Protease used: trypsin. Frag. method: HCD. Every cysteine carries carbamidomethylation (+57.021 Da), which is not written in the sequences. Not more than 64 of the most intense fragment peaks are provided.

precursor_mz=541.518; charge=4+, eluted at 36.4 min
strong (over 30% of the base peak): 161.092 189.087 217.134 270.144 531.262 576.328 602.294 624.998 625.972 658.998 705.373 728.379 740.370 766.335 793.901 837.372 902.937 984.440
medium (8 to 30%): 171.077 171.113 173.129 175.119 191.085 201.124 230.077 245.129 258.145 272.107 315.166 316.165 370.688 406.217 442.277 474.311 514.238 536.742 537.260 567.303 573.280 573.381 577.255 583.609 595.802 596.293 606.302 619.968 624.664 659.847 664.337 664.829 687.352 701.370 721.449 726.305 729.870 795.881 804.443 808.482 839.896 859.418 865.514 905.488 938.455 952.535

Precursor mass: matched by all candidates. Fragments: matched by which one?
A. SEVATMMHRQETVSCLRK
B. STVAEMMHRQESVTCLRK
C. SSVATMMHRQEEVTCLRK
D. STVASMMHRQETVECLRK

Choice D (STVASMMHRQETVECLRK). b and y ions matched to peaks: 1 for A, 7 for B, 8 for C and 15 for D.

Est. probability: 0.99
What each peak is: 576.33 (y4); 705.37 (y5 +E); 804.44 (y6 +V); 905.49 (y7 +T); 659.85 (y10++ +RQE); 728.38 (y11++ +H); 793.90 (y12++ +M); 859.42 (y13++ +M); 573.28 (y13+++); 902.94 (y14++ +S); 602.29 (y14+++); 938.46 (y15++ +A); 625.97 (y15+++); 659.00 (y16+++ +V); 189.09 (b2 +ST); 171.08 (b2-H2O); 270.14 (b3-H2O); 984.44 (b9-NH3); 161.09 (a2); 537.26 (p-NH3++++); 171.11 (internal-VA); 173.13 (internal-TV-CO); 201.12 (internal-TV); 258.15 (internal-VAS)
Looks chimeric with: PFACTICGR [z=2] - 175.12 (y1); 245.13 (b2); 316.17 (b3); 606.30 (y5); 766.34 (y6); 837.37 (y7)